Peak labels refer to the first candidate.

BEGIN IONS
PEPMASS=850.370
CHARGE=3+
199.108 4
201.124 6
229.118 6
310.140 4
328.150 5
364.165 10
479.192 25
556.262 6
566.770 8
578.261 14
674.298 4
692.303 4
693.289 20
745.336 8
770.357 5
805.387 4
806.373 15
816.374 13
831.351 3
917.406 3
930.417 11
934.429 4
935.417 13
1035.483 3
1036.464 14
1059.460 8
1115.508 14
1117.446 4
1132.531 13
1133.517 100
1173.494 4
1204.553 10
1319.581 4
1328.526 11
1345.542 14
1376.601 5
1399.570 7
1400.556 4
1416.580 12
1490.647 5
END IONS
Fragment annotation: 364.165 [y3 +GC[+57.0215]K], 479.192 [y4 +N[+0.9840]], 578.261 [y5 +V], 693.289 [y6 +D], 806.373 [y7 +I], 935.417 [y8 +E], 1036.464 [y9 +T], 1133.517 [y10 +P], 1204.553 [y11 +A], 1319.581 [y12 +D], 1376.601 [y13 +G], 1490.647 [y14 +N], 229.118 [b2 +VE], 674.298 [b6], 745.336 [b7 +A], 816.374 [b8 +A], 930.417 [b9 +N], 1059.460 [b10 +E], 1173.494 [b11 +N], 1345.542 [b13 +GD], 1416.580 [b14 +A], 917.406 [y8-H2O], 1115.508 [y10-H2O], 1328.526 [b13-NH3], 1399.570 [b14-NH3], 201.124 [a2], 199.108 [int. PT], 310.140 [int. PTE-H2O], 328.150 [int. PTE], 556.262 [int. PTEID], 1400.556 [b14-NH3 isotope]
Candidate: VEDKSDAANENGDAPTEIDVN[+0.9840]GC[+57.0215]K - 0.99
Mods: deamidation on N21 and carbamidomethylation on C23; Chemical formula: C101H161N29O46S; Theoretical neutral mass: 2548.0871 Da; Share of listed intensity explained: 89%; Bond coverage: 17 of 23; Protein: Conserved repeat domain protein (Fjoh_3952, A5FCV7); Protein positions: 3069-3092; Organism: Flavobacterium johnsoniae; Stretches of unproven order: V1-E2, D3-D6, G22-K24

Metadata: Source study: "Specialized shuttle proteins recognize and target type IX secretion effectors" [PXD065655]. The sample analysed here came from Flavobacterium johnsoniae. Digest: trypsin. MS instrument: Q Exactive Plus. Fragment m/z values are singly charged equivalents where a charge could be assigned, and as recorded otherwise.